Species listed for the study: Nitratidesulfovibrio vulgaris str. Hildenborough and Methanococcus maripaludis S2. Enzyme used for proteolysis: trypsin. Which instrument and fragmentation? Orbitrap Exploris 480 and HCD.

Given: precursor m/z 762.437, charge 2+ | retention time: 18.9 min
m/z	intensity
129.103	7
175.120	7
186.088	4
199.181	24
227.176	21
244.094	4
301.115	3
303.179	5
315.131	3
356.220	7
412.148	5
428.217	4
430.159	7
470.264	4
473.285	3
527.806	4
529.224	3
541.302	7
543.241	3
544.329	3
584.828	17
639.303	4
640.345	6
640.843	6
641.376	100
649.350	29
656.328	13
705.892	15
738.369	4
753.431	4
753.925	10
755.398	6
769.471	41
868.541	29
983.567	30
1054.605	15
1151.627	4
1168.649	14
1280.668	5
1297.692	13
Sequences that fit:
  LLENADVKPAGLGAR: near certain, 99%
Modified residues: none
Formula: C66H114N20O21
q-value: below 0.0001
Protein match: aminomethyltransferase (gcvT, Q72BF2)
Precursor neutral mass: 1522.859 Da
Labelled peaks:
mz,ion
641.376,y(7)
769.471,y(8)
983.567,y(10)
868.541,y(9)
649.350,y(13)++
199.181,a(2)
227.176,b(2)
584.828,y(12)++
1054.605,y(11)
705.892,y(14)++
1168.649,y(12)
1297.692,y(13)
656.328,b(6)
753.925,parent-NH3++
541.302,b(5)
175.120,y(1)
430.159,int. ENAD
356.220,b(3)
640.843,y(13)-H2O++ 13C
640.345,y(13)-H2O++
755.398,b(7)
1280.668,y(13)-NH3
303.179,y(3)
527.806,y(11)++
470.264,b(4)
428.217,int. LENA
753.431,parent-H2O++
738.369,b(7)-NH3
186.088,int. NA
244.094,int. EN
639.303,b(6)-NH3
1151.627,y(12)-NH3
315.131,int. ENA
473.285,y(5)
301.115,int. NAD